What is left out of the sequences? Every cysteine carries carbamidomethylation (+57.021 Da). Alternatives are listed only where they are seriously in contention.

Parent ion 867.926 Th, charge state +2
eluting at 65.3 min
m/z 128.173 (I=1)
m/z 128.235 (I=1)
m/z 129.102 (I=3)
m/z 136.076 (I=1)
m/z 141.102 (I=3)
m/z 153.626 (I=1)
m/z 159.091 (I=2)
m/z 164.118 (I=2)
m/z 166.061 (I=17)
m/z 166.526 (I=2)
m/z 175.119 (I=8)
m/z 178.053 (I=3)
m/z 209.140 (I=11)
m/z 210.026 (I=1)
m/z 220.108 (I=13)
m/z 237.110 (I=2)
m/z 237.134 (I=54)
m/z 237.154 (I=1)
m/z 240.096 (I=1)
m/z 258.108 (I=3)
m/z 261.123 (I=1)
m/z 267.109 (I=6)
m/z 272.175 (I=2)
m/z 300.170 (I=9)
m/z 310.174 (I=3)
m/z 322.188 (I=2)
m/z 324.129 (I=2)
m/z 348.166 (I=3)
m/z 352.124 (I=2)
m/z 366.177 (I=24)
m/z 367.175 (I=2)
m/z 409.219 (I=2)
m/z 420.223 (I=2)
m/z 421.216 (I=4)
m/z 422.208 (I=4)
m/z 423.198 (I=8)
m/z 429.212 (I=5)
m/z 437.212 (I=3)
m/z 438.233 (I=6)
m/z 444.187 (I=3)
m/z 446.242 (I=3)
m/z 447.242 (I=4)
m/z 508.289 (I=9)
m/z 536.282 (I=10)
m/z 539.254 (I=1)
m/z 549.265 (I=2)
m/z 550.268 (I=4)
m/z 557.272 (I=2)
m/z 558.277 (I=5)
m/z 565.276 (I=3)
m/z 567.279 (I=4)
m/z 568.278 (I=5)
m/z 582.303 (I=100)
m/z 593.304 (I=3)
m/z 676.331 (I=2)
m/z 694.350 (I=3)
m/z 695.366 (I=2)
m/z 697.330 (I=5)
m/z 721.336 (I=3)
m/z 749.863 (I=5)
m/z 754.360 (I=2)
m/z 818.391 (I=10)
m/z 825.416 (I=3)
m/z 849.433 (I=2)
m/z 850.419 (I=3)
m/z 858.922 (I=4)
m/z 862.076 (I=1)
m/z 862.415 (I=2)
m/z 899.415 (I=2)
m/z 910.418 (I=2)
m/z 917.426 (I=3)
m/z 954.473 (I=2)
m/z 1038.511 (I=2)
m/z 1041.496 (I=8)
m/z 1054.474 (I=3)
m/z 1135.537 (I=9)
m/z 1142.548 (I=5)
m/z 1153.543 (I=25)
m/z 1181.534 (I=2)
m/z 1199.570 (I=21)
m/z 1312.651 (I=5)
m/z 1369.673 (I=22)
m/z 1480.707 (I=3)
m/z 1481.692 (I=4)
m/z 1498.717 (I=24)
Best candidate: VHEGLGTSEKDPYFR (almost certain)
Calculated monoisotopic mass: 1733.8373 Da; Matched intensity: 73%; Cleavages seen: 13 of 14; Protein: Uncharacterized protein (LtaPh_2706400, A0A640KK59); Protein's organism: Leishmania tarentolae; Order not shown by the fragments: P12-Y13
Identified fragments: 175.12 (y1) | 322.19 (y2) | 582.30 (y4) | 697.33 (y5) | 954.47 (y7) | 1041.50 (y8) | 1142.55 (y9) | 1199.57 (y10) | 1312.65 (y11) | 1369.67 (y12) | 1498.72 (y13) | 749.86 (y13++) | 818.39 (y14++) | 237.13 (b2) | 366.18 (b3) | 423.20 (b4) | 536.28 (b5) | 593.30 (b6) | 694.35 (b7) | 910.42 (b9) | 1038.51 (b10) | 1153.54 (b11) | 565.28 (y4-NH3) | 1480.71 (y13-H2O) | 1481.69 (y13-NH3) | 348.17 (b3-H2O) | 1135.54 (b11-H2O) | 568.28 (b11-H2O++) | 209.14 (a2) | 508.29 (a5) | 858.92 (precursor-H2O++) | 261.12 (internal PY) | 267.11 (internal HE) | 324.13 (internal HEG) | 437.21 (internal HEGL) | 136.08 (immonium Y)

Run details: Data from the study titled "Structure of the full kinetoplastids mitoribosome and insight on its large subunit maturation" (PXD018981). Organisms in this study: Leishmania tarentolae and Trypanosoma cruzi cruzi. Proteins were cut into peptides with trypsin. Recorded with HCD fragmentation (instrument: Q Exactive).